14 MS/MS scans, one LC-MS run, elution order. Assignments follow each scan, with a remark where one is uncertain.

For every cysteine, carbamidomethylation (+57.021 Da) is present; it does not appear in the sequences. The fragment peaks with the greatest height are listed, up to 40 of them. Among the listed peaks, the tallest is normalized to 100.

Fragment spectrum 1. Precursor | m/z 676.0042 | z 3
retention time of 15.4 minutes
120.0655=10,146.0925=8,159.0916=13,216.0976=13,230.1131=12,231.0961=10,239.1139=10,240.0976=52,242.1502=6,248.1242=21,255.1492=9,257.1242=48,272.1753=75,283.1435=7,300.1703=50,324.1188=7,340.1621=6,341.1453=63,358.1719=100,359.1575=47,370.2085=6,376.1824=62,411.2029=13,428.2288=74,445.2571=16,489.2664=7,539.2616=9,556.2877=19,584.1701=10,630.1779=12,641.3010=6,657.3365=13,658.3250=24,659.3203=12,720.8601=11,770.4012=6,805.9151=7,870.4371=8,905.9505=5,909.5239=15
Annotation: 272.1753 = y2, 909.5239 = y9, 720.8601 = y14^2+, 770.4012 = y15^2+, 805.9151 = y16^2+, 870.4371 = y17^2+, 905.9505 = y18^2+, 216.0976 = b2, 255.1492 = y2-17
Ranked matches:
- NTAEAVSSENNPGGAVQKPR (probable)
Mods: none; Chemical formula: C82H136N28O32; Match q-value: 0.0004; Order taken from the database: N1-T2, S7-N11, P12-K18, P19-R20

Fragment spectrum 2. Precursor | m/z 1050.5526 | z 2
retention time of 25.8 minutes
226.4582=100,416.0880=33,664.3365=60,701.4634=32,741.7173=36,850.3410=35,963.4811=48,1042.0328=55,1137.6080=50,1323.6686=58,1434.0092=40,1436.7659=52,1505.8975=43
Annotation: 1137.6080 = y11, 1323.6686 = y13, 1436.7659 = y14, 664.3365 = b6, 963.4811 = b9, 1042.0328 = prec-17^2+
Ranked matches:
- HVEAQVIADQHGNVVVAGTR (uncertain)

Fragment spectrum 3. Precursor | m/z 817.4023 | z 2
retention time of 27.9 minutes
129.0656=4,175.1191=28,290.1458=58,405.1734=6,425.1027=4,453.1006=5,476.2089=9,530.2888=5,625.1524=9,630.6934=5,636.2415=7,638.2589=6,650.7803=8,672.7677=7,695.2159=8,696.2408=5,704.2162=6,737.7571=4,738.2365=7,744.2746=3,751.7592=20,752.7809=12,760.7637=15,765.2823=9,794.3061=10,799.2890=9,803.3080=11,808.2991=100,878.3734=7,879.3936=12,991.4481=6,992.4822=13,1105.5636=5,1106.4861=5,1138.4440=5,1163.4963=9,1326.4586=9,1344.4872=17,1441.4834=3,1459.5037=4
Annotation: 175.1191 = y1, 879.3936 = y9, 992.4822 = y10, 1105.5636 = y11
Ranked matches:
- AQGSGQIIAMSSAAGER (probable)
Mods: none; Chemical formula: C65H112N22O25S; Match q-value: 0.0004; Order taken from the database: A1-Q6, A9-E16

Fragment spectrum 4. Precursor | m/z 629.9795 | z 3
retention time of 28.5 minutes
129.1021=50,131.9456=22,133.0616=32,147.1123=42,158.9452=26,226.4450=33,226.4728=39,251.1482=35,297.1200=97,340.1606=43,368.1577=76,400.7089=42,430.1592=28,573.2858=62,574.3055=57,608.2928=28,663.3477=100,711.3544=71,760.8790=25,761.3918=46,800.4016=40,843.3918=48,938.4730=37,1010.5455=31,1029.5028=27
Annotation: 663.3477 = y5, 800.4016 = y6, 400.7089 = y6^2+, 573.2858 = y9^2+, 711.3544 = y11^2+, 760.8790 = y12^2+, 297.1200 = b4, 368.1577 = b5, 340.1606 = a5
Ranked matches:
- [Gln->pyro-Glu]-QGAGAVYLHAHHPDIYR (probable)
Mods: cyclisation to pyroglutamate on the N-terminus; Chemical formula: C86H122N26O23; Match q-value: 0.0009; Order taken from the database: Q1-G4, Y7-L8, H9-H11, P13-R17

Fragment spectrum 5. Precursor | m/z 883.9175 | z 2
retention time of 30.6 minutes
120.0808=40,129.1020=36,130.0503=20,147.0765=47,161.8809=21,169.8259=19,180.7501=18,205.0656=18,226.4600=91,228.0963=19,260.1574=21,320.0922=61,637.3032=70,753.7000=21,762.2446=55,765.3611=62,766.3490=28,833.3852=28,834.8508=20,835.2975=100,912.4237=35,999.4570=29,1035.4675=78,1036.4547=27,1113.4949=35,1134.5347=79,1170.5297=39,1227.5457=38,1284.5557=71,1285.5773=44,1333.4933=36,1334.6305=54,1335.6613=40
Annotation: 833.3852 = y8, 1035.4675 = y10, 1134.5347 = y11, 1334.6305 = y13, 205.0656 = b2, 320.0922 = b3
Ranked matches:
- GM[Oxidation]DITVVTTATNDAEGR (probable)
Mods: oxidation on M2; Chemical formula: C70H119N21O30S; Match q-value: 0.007; Order taken from the database: G1-M2, T5-V6, A10-R17

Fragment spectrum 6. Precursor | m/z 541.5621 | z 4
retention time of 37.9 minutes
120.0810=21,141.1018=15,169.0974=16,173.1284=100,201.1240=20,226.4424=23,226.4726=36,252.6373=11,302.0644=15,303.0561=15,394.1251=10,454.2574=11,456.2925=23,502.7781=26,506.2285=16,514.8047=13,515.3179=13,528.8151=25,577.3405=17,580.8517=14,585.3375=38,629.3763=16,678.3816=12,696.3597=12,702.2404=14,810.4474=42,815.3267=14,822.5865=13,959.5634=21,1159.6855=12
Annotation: 456.2925 = y4, 585.3375 = y5, 810.4474 = y7, 454.2574 = y8^2+, 502.7781 = y9^2+, 201.1240 = b2, 1159.6855 = b11, 173.1284 = a2, 141.1018 = internal-AP-28, 169.0974 = internal-AP
Ranked matches:
- SIGIEHLKPIAPPPQEALPR (probable)
Mods: none; Chemical formula: C99H163N27O27; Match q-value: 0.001; Order taken from the database: S1-I2, G3-A11, P14-Q15, A17-R20

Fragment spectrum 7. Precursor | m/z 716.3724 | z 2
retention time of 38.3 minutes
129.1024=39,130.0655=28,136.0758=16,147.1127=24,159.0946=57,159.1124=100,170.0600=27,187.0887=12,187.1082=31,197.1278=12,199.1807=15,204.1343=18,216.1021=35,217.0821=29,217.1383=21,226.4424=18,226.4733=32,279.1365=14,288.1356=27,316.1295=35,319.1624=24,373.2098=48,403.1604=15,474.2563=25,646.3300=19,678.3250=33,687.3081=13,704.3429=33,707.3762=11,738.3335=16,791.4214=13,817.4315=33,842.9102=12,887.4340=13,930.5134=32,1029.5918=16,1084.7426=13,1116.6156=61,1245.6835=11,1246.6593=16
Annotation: 147.1127 = y1, 373.2098 = y3, 474.2563 = y4, 704.3429 = y6, 817.4315 = y7, 930.5134 = y8, 1029.5918 = y9, 1116.6156 = y10, 316.1295 = b2, 403.1604 = b3, 129.1024 = y1-18, 288.1356 = a2, 159.1124 = internal-SV-28, 187.1082 = internal-SV, 217.0821 = internal-ES, 159.0946 = immonium W
Ranked matches:
- WESVLLTETPEK (secure)
Mods: none; Chemical formula: C65H102N14O22; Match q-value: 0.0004; Order taken from the database: W1-E2, T7-E8, P10-E11

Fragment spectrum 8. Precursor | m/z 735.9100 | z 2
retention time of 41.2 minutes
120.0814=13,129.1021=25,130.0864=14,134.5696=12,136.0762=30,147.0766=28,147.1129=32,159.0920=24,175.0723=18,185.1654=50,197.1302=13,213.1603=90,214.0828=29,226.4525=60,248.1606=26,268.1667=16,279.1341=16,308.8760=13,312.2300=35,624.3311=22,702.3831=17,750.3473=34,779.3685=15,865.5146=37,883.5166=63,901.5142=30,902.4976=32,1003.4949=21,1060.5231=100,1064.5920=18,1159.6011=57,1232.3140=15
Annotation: 702.3831 = y6, 1003.4949 = y9, 1060.5231 = y10, 1159.6011 = y11, 213.1603 = b2, 312.2300 = b3, 185.1654 = a2
Ranked matches:
- VLVVGTEALADEVR (probable)
Mods: none; Chemical formula: C64H111N17O22; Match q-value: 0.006; Order taken from the database: V1-L2, T6-A8, L9-R14

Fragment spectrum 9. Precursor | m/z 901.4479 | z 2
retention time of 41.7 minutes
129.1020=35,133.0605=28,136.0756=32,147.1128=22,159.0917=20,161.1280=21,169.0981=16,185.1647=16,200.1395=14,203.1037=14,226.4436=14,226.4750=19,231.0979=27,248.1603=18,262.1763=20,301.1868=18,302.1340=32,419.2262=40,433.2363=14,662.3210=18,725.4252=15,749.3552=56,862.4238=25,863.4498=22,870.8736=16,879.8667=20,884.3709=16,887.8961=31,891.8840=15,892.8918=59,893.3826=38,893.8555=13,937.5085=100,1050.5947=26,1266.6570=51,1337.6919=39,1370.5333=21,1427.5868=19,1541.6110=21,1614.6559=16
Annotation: 725.4252 = y7, 937.5085 = y9, 1050.5947 = y10, 1266.6570 = y12, 1337.6919 = y13, 231.0979 = b2, 302.1340 = b3, 203.1037 = a2, 136.0756 = immonium Y
Ranked matches:
- TEAYASELPDLSGPVPR (probable)
Mods: none; Chemical formula: C79H124N20O28; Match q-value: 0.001; Order taken from the database: T1-E2, S6-E7, P9-D10, L11-R17

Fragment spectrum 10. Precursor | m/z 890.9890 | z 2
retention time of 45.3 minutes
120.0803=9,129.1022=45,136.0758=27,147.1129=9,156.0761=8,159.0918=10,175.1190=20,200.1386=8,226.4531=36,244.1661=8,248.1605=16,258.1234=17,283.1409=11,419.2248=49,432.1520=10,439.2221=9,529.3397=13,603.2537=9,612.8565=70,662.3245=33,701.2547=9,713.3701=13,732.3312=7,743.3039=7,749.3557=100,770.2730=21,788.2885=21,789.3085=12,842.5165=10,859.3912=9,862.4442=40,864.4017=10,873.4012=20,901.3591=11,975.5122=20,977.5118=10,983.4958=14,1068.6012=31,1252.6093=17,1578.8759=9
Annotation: 175.1190 = y1, 529.3397 = y4, 842.5165 = y7, 1068.6012 = y9, 612.8565 = y10^2+, 258.1234 = b2, 713.3701 = b6, 159.0918 = immonium W
Ranked matches:
- AWIADRPEIAEQLLR (probable)
Mods: none; Chemical formula: C80H129N23O23; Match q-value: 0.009; Order taken from the database: A1-W2, I3-D5, P7-E8, I9-E11, Q12-L14

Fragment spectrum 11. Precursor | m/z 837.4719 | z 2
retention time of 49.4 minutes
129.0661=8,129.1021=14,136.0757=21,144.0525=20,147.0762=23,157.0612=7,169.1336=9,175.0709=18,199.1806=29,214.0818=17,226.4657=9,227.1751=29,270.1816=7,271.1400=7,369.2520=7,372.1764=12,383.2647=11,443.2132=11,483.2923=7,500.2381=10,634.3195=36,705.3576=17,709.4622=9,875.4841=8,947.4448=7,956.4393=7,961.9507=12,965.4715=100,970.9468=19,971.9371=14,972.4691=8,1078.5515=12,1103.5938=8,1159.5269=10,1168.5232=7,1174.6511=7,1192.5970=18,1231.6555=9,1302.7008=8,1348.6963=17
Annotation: 634.3195 = y5, 705.3576 = y6, 965.4715 = y8, 1078.5515 = y9, 1192.5970 = y10, 1348.6963 = y12, 227.1751 = b2, 383.2647 = b4, 709.4622 = b7, 129.1021 = y1-18, 199.1806 = a2, 270.1816 = internal-IVG, 271.1400 = internal-GVN, 369.2520 = internal-IVGV, 136.0757 = immonium Y
Ranked matches:
- LIVGVNIPYAPNEFK (probable)
Mods: none; Chemical formula: C80H124N18O21; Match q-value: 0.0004; Order taken from the database: P8-Y9, P11-K15

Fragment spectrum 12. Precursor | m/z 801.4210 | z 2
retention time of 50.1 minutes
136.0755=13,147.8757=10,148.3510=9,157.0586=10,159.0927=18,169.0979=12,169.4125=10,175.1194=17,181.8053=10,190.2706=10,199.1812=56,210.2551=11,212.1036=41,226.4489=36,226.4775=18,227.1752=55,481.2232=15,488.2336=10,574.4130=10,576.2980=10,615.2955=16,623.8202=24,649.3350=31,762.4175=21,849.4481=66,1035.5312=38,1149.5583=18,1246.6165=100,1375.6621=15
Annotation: 175.1194 = y1, 649.3350 = y5, 762.4175 = y6, 849.4481 = y7, 1035.5312 = y8, 1149.5583 = y9, 1246.6165 = y10, 623.8202 = y10^2+, 1375.6621 = y11, 227.1752 = b2, 615.2955 = y10-17^2+, 199.1812 = a2, 212.1036 = internal-PN, 159.0927 = immonium W
Ranked matches:
- LLEPNWSITMIER (secure)
Mods: none; Chemical formula: C72H116N18O21S; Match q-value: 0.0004; Order taken from the database: T9-E12

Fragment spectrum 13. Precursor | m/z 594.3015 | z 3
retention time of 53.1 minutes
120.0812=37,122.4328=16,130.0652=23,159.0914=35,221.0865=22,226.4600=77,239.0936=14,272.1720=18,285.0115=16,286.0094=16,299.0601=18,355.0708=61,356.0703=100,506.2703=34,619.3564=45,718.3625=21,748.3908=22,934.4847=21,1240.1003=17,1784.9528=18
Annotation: 272.1720 = y2, 506.2703 = y4, 619.3564 = y5, 748.3908 = y6, 934.4847 = y7, 120.0812 = immonium F, 159.0914 = immonium W
Ranked matches:
- VTVFSPSEWELSFPR (probable)
Mods: none; Chemical formula: C84H121N19O24; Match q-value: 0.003; Order taken from the database: V1-E8, S12-F13, P14-R15

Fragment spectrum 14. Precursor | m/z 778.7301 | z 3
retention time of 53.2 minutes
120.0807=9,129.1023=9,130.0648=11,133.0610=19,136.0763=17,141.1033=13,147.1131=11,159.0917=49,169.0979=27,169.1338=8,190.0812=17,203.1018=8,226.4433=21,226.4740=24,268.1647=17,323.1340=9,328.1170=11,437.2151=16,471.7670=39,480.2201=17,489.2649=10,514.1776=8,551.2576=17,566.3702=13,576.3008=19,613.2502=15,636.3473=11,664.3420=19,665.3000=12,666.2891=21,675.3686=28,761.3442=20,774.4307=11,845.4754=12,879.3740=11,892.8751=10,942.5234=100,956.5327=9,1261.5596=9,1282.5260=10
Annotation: 147.1131 = y1, 489.2649 = y4, 576.3008 = y5, 675.3686 = y6, 774.4307 = y7, 845.4754 = y8, 942.5234 = y9, 471.7670 = y9^2+, 879.3740 = b8, 129.1023 = y1-18, 328.1170 = b3-18, 514.1776 = b5-18, 613.2502 = b6-18, 1261.5596 = b12-18, 203.1018 = a2, 141.1033 = internal-PA-28, 169.0979 = internal-PA, 268.1647 = internal-PAV, 120.0807 = immonium F
Ranked matches:
- ETDEGVFTLEASLPAVVSVNEK (probable)
Mods: none; Chemical formula: C102H164N24O38; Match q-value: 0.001; Order taken from the database: E1-T8, L9-L13, V19-E21

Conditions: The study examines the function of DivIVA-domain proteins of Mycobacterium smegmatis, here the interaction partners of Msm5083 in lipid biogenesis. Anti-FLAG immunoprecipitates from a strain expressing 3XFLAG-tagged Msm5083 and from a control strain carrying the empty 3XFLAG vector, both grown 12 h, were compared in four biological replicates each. Experimental condition: organism: Mycobacterium smegmatis; material: cell lysate immunoprecipitate; treatment: anti-FLAG pull-down; time: 12 h growth. Digest: trypsin. Run on orbitrap, fragmented with HCD.